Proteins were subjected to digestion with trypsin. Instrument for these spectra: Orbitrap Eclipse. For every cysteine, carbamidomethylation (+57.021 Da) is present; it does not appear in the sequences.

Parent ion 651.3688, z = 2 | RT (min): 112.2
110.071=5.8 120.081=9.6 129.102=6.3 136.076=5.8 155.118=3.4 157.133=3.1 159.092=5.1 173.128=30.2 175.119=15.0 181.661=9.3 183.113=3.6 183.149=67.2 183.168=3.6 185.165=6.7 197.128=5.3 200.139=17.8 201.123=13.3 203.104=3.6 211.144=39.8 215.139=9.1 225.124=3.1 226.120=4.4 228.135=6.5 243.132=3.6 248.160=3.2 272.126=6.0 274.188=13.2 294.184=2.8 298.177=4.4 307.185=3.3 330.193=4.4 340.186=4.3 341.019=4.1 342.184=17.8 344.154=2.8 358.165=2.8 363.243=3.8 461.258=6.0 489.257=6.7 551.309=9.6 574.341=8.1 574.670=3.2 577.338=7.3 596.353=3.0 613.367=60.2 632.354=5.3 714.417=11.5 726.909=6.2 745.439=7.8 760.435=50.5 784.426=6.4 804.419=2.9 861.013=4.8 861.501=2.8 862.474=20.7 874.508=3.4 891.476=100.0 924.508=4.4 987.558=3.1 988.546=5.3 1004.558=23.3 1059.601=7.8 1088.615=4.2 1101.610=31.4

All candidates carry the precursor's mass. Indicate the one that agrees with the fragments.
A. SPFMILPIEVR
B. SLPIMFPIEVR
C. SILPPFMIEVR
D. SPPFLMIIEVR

Option B, SLPIMFPIEVR.

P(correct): 0.99
Peak labels:
891.476  y(7)
183.149  internal LP-CO
613.367  y(5)
760.435  y(6)
211.144  internal LP
1101.610  y(9)
173.128  a(2)
1004.558  y(8)
342.184  internal PIM
175.119  y(1)
201.123  b(2)
274.188  y(2)
120.081  imm. F
551.309  y(9)²⁺
215.139  internal IE-CO
298.177  b(3)
340.186  internal PIE
183.113  b(2)-H2O
243.132  internal IE
307.185  y(5)²⁺
225.124  internal IE-H2O